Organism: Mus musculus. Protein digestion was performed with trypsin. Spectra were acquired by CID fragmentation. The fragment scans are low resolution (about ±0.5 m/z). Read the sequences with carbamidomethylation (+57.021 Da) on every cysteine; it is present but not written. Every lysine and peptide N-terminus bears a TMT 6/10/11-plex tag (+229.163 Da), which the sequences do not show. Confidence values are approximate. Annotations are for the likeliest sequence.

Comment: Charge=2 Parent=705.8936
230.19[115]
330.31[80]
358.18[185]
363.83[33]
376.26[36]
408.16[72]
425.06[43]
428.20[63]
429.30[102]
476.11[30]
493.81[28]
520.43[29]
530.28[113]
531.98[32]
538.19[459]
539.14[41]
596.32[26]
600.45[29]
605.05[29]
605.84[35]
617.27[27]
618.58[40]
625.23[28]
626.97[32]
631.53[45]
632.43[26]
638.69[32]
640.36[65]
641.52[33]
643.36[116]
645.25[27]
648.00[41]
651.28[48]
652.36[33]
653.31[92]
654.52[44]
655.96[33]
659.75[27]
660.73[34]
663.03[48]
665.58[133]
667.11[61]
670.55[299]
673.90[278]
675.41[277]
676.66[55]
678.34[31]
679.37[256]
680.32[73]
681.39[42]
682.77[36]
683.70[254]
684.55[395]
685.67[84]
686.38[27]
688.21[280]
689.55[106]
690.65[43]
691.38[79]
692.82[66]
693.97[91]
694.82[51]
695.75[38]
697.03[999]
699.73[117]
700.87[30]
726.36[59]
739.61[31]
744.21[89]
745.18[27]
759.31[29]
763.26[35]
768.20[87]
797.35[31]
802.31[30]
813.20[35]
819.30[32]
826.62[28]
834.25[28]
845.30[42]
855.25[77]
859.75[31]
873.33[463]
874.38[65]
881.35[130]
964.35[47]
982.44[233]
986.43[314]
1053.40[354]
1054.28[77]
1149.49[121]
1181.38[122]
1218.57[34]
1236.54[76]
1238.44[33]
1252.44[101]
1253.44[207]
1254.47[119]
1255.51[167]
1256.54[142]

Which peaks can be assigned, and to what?
425.06 (y3 +YSR); 538.19 (y4 +I); 768.20 (y6 +TE); 881.35 (y7 +L); 982.44 (y8 +T); 1053.40 (y9 +A); 358.18 (b1 +Q); 429.30 (b2 +A); 530.28 (b3 +T); 643.36 (b4 +L); 744.21 (b5 +T); 873.33 (b6 +E); 986.43 (b7 +I); 1149.49 (b8 +Y); 1236.54 (b9 +S); 408.16 (y3-17); 964.35 (y8-18); 625.23 (b4-18); 726.36 (b5-18); 1218.57 (b9-18); 697.03 (parent-18(2+)); 539.14 (y4 13C); 745.18 (b5 13C); 874.38 (b6 13C); 1054.28 (y9 13C)

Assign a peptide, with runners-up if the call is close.
QATLTEIYSR - secure

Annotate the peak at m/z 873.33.
The peak at m/z 873.33 is b6: the first 6 residues (QATLTE), charge 1+.

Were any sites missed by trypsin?
There are none.